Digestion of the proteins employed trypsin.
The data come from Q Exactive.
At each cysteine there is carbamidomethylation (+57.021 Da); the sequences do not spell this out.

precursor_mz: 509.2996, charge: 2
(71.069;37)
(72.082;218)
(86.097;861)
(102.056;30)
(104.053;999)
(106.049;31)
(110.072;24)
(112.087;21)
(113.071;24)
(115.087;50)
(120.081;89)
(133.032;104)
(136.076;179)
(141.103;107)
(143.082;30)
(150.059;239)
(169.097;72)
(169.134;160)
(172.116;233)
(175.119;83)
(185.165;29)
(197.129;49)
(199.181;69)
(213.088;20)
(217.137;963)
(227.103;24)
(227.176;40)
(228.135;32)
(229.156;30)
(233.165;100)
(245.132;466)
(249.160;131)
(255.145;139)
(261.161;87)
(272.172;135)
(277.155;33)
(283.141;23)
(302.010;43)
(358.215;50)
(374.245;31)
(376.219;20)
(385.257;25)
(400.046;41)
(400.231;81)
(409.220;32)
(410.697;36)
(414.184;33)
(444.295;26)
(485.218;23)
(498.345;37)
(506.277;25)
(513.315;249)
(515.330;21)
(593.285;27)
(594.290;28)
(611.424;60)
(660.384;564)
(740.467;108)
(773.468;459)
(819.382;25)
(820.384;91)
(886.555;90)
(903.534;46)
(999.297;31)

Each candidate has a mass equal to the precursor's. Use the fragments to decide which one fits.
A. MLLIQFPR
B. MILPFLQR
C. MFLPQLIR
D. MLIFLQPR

MLIFLQPR (D). Matched b and y ions: 7 for A, 6 for B, 2 for C and 9 for D.

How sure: 99%
Interpreted peaks:
86.10  Imm-L/I
104.05  Imm-M
112.09  Imm-R-NH3
120.08  Imm-F
175.12  y1+
199.18  internal LI-CO
217.14  a2+
227.18  internal LI
233.17  internal IF-CO
245.13  b2+
255.15  y2-NH3+
261.16  internal IF
272.17  y2+
358.22  b3+
374.25  internal LIF
400.23  y3+
513.32  y4+
660.38  y5+
773.47  y6+
886.56  y7+